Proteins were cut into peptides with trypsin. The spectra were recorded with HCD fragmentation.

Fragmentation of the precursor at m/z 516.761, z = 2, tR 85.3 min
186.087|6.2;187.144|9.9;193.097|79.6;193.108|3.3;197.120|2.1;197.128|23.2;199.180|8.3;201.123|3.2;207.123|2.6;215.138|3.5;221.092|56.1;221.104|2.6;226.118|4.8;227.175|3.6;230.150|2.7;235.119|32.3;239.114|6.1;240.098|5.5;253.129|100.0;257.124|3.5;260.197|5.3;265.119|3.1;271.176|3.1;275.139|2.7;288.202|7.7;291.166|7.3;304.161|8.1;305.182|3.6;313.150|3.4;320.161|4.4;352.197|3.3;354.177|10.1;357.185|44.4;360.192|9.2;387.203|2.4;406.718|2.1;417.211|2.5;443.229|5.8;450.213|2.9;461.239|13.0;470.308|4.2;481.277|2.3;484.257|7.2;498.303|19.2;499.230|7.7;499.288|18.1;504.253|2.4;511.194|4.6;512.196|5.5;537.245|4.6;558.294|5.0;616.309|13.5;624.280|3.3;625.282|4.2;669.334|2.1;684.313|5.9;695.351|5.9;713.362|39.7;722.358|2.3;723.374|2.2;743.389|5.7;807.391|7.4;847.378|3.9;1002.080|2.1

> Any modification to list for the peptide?
None.

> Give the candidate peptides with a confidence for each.
GYVPVYTPH, very high, 98%

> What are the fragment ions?
y2 (253.129); y3 (354.177); y5 (616.309); y6 (713.362); y6++ (357.185); y7++ (406.718); b2 (221.092); b3 (320.161); b4 (417.211); y2-H2O (235.119); y4-H2O (499.230); y6-H2O (695.351); a2 (193.097); int VP (197.128); int YT (265.119); int YVP (360.192); int PVYT (461.239); int PVYTP (558.294)

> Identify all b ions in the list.
b2, b3 and b4.